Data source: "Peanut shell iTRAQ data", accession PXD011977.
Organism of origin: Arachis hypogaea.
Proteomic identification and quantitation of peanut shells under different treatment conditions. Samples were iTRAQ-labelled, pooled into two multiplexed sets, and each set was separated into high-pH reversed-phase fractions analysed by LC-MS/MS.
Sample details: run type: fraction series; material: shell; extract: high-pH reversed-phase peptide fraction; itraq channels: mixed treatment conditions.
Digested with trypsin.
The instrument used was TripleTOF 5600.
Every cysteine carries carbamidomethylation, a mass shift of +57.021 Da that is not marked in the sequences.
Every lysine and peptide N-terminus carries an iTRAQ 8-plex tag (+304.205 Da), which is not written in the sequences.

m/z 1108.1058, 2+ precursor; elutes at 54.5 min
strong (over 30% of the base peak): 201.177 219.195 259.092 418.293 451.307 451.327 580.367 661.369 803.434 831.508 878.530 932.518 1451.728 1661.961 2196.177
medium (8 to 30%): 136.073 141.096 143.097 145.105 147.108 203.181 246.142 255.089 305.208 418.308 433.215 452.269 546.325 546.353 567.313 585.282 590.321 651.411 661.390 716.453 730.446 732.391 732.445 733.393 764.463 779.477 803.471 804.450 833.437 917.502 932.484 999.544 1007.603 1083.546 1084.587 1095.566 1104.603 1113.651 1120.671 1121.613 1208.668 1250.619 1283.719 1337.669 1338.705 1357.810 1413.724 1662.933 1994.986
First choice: LQDAAEYIENLAEK
Estimated confidence: almost certain
PTMs: only the fixed ones
Precursor error: -1.0 ppm
Matched intensity: 24%
Bond coverage: 11 of 13
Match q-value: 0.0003
Observed mass: 2214.197 Da
Residues whose order the peaks leave open: E13-K14
Labelled peaks: b1+ (418.29); b2+ (546.35); y2+ (580.37); y3+ (651.41); b3+ (661.39); y10-H2O++ (733.39); b5+ (803.47); y5+ (878.53); b6+ (932.48); b7+ (1095.57); y7+ (1120.67); b8+ (1208.67); y8+ (1283.72); b9+ (1337.67); b10+ (1451.73)